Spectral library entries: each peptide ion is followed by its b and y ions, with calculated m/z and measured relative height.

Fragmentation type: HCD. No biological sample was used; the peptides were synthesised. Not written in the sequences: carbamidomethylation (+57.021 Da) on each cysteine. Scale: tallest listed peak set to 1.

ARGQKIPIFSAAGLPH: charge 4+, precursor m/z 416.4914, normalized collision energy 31
156.0768 / 0.26 = y1
183.6104 / 0.01 = y3++
207.1164 / 0.01 = b4++
212.1212 / 0.01 = y4++
228.1455 / 0.01 = b2
247.6397 / 0.05 = y5++
253.1295 / 1.00 = y2
271.1639 / 0.01 = b5++
283.1583 / 0.01 = y6++
285.1670 / 0.01 = b3
327.7059 / 0.11 = b6++
366.2136 / 0.05 = y3
366.8855 / 0.01 = b10+++
376.2323 / 0.16 = b7++
413.2256 / 0.04 = b4
423.2350 / 0.32 = y4
432.7743 / 0.35 = b8++
494.2722 / 0.24 = y5
506.3085 / 0.08 = b9++
541.3205 / 0.13 = b5
549.8246 / 0.06 = b10++
565.3093 / 0.05 = y6
585.3431 / 0.05 = b11++
652.3413 / 0.04 = y7
654.4045 / 0.11 = b6
751.4573 / 0.01 = b7
799.4097 / 0.01 = y8
864.5414 / 0.01 = b8

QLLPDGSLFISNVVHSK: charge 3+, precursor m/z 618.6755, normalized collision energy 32
147.1128 / 0.07 = y1
234.1448 / 0.20 = y2
242.1499 / 0.32 = b2
342.1954 / 0.02 = y6++
355.2340 / 0.29 = b3
371.2037 / 0.41 = y3
385.7114 / 0.09 = y7++
515.7877 / 0.05 = y9++
569.3406 / 0.11 = y5
572.3297 / 0.01 = y10++
644.3564 / 0.07 = y12++
683.3835 / 0.23 = y6
701.8699 / 0.05 = y13++
711.3672 / 0.10 = b7
750.3963 / 0.66 = y14++
770.4155 / 1.00 = y7
806.9383 / 0.17 = y15++
824.4512 / 0.09 = b8
883.4996 / 0.47 = y8
971.5197 / 0.06 = b9
1030.5680 / 0.40 = y9
1143.6521 / 0.07 = y10
1230.6841 / 0.02 = y11
1287.7056 / 0.04 = y12
1402.7325 / 0.04 = y13

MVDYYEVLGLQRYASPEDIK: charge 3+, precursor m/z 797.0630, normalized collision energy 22
147.1128 / 0.01 = y1
231.1162 / 0.34 = b2
260.1969 / 0.09 = y2
346.1431 / 0.17 = b3
509.2065 / 0.08 = b4
539.7800 / 0.02 = y9++
601.3192 / 0.02 = y5
603.8093 / 0.03 = y10++
660.3513 / 0.05 = y11++
672.2698 / 0.05 = b5
688.3512 / 0.04 = y6
688.8621 / 0.36 = y12++
734.3687 / 0.04 = b12++
745.4041 / 0.15 = y13++
759.3883 / 0.03 = y7
794.9383 / 0.13 = y14++
801.3124 / 0.04 = b6
815.9003 / 0.02 = b13++
851.4189 / 0.03 = b14++
859.4596 / 0.32 = y15++
900.3808 / 0.04 = b7
922.4517 / 0.03 = y8
940.9913 / 0.43 = y16++
1013.4648 / 0.06 = b8
1022.5229 / 0.20 = y17++
1070.4863 / 0.02 = b9
1080.0364 / 1.00 = y18++
1129.5706 / 0.10 = y19++

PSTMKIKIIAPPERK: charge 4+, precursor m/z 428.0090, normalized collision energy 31
147.1128 / 0.17 = y1
152.1106 / 0.02 = y2++
185.0921 / 0.12 = b2
265.1583 / 0.04 = y4++
286.1397 / 0.06 = b3
303.2139 / 0.05 = y2
313.6847 / 0.49 = y5++
349.2032 / 0.04 = y6++
393.7307 / 0.05 = b7++
394.2422 / 0.02 = b11+++
405.7452 / 0.01 = y7++
417.1802 / 0.02 = b4
432.2565 / 0.13 = y3
450.2728 / 0.09 = b8++
462.2873 / 0.03 = y8++
506.8148 / 0.05 = b9++
526.3348 / 0.02 = y9++
529.3093 / 1.00 = y4
537.9920 / 0.04 = y14+++
542.3334 / 0.19 = b10++
545.2752 / 0.03 = b5
626.3621 / 0.38 = y5
658.3593 / 0.03 = b6
697.3992 / 0.08 = y6
810.4832 / 0.03 = y7

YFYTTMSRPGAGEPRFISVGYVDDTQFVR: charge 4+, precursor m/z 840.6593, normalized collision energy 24
175.1190 / 0.12 = y1
274.1874 / 0.06 = y2
311.1390 / 0.70 = b2
421.2558 / 0.13 = y3
474.2024 / 0.14 = b3
490.2458 / 0.07 = y8++
549.3143 / 0.13 = y4
650.3621 / 0.18 = y5
740.0298 / 0.09 = b20+++
765.3890 / 0.25 = y6
823.4147 / 0.30 = y14++
827.4071 / 0.09 = b22+++
851.7664 / 0.14 = y23+++
880.4159 / 0.85 = y7
895.4465 / 0.16 = y24+++
929.1291 / 0.20 = y25+++
949.9916 / 0.07 = y16++
962.8116 / 0.44 = y26+++
979.4843 / 0.19 = y8
1017.1661 / 1.00 = y27+++
1109.5411 / 0.35 = b20++
1155.5793 / 0.09 = y21++
1191.0728 / 0.43 = b21++

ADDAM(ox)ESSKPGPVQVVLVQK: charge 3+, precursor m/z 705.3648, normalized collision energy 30
147.1128 / 0.28 = y1
187.0713 / 0.37 = b2
244.1656 / 0.10 = y4++
275.1714 / 0.28 = y2
302.0983 / 1.00 = b3
373.1354 / 0.38 = b4
374.2398 / 0.22 = y3
407.2633 / 0.02 = y7++
487.3239 / 0.21 = y4
505.3239 / 0.08 = y9++
520.1708 / 0.19 = b5
582.3610 / 0.46 = y11++
586.3923 / 0.22 = y5
646.4084 / 0.15 = y12++
649.2134 / 0.08 = b6
685.4607 / 0.18 = y6
689.9245 / 0.27 = y13++
715.3168 / 0.07 = b14++
733.4405 / 0.67 = y14++
764.8510 / 0.08 = b15++
797.9618 / 0.75 = y15++
813.5193 / 0.18 = y7
871.4795 / 0.50 = y16++
906.9980 / 0.11 = y17++
951.3724 / 0.03 = b9
964.5115 / 0.09 = y18++
1009.6404 / 0.04 = y9
1066.6619 / 0.06 = y10
1163.7147 / 0.49 = y11

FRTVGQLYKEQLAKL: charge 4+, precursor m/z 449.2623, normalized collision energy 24
132.1019 / 0.16 = y1
203.1159 / 0.02 = b3++
252.6501 / 0.02 = b4++
260.1969 / 0.11 = y2
281.1608 / 0.02 = b5++
304.1768 / 0.04 = b2
331.2340 / 0.09 = y3
331.5307 / 0.03 = y8+++
345.1901 / 0.13 = b6++
369.2254 / 0.12 = y9+++
401.7321 / 0.05 = b7++
405.2245 / 0.13 = b3
411.9116 / 0.04 = y10+++
415.2607 / 0.14 = y7++
430.9187 / 0.06 = y11+++
444.3181 / 0.06 = y4
496.7924 / 1.00 = y8++
504.2929 / 0.27 = b4
549.6578 / 0.04 = y14+++
553.3344 / 0.88 = y9++
561.3143 / 0.29 = b5
572.3766 / 0.02 = y5
611.8326 / 0.02 = b10++
617.3637 / 0.09 = y10++
645.8745 / 0.15 = y11++
675.8619 / 0.02 = b11++
689.3729 / 0.33 = b6
701.4192 / 0.11 = y6
802.4570 / 0.03 = b7
829.5142 / 0.06 = y7
992.5775 / 0.02 = y8

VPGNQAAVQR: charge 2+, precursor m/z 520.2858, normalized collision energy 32
175.1190 / 0.03 = y1
197.1284 / 0.03 = b2
254.1499 / 0.01 = b3
303.1775 / 0.03 = y2
336.6930 / 0.01 = y6++
368.1928 / 0.01 = b4
393.7145 / 0.01 = y7++
402.2459 / 0.03 = y3
422.2252 / 0.01 = y8++
470.7516 / 1.00 = y9++
473.2831 / 0.06 = y4
496.2514 / 0.01 = b5
544.3202 / 0.10 = y5
567.2885 / 0.01 = b6
638.3256 / 0.01 = b7
672.3787 / 0.05 = y6
737.3940 / 0.01 = b8
786.4217 / 0.04 = y7
843.4431 / 0.18 = y8
865.4526 / 0.01 = b9
940.4959 / 0.05 = y9

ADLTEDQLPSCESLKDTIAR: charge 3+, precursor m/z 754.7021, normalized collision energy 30
175.1190 / 0.06 = y1
187.0713 / 0.05 = b2
246.1561 / 0.02 = y2
300.1554 / 0.10 = b3
401.2031 / 0.09 = b4
460.2878 / 0.05 = y4
530.2457 / 0.02 = b5
575.3148 / 0.06 = y5
596.8032 / 0.04 = y10++
640.3192 / 0.09 = y11++
645.2726 / 0.02 = b6
688.8456 / 1.00 = y12++
703.4097 / 0.05 = y6
745.3876 / 0.21 = y13++
773.3312 / 0.04 = b7
809.4169 / 0.06 = y14++
816.4938 / 0.02 = y7
866.9304 / 0.17 = y15++
886.4153 / 0.02 = b8
903.5258 / 0.04 = y8
931.4517 / 0.10 = y16++
981.9755 / 0.11 = y17++
1032.5684 / 0.03 = y9
1192.5990 / 0.02 = y10
1279.6311 / 0.04 = y11
1376.6838 / 0.23 = y12

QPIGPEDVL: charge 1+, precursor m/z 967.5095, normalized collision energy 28
226.1186 / 0.13 = b2
339.2027 / 0.46 = b3
396.2242 / 0.09 = b4
572.2926 / 0.81 = y5
629.3141 / 1.00 = y6
737.3464 / 0.26 = b7
742.3981 / 0.33 = y7
836.4149 / 0.47 = b8
839.4509 / 0.38 = y8